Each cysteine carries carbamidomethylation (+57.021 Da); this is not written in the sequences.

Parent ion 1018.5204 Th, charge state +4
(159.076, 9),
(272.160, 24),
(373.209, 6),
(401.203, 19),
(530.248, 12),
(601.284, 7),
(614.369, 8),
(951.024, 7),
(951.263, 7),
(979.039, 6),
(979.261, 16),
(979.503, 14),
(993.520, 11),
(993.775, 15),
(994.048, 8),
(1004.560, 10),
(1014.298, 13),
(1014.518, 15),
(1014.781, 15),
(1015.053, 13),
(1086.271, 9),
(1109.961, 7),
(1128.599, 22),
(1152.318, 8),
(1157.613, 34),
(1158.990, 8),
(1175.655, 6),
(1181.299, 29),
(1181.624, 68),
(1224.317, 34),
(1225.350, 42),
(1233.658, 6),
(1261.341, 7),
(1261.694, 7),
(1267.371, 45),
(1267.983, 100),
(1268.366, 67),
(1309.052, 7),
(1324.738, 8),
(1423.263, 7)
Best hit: TGIEEASGAFVYLRQPYYATRVNAADIENRVLELNK
How sure: tentative, 60%
Competing matches: anything else - tentative, 40%
Neutral mass: 4070.052 Da
Marked peaks: [(614.369, "y(10)++"), (1128.599, "y(29)+++"), (1157.613, "y(30)+++"), (1181.299, "y(31)+++"), (1224.317, "y(32)+++"), (159.076, "b(2)"), (272.160, "b(3)"), (401.203, "b(4)"), (530.248, "b(5)"), (601.284, "b(6)"), (1324.738, "y(11)-H2O"), (1004.560, "y(18)-H2O++"), (373.209, "a(4)"), (1181.624, "y(31)+++ isotope")]

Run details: Sample from Homo sapiens. The proteins were cleaved with trypsin. Fragmentation was carried out by HCD.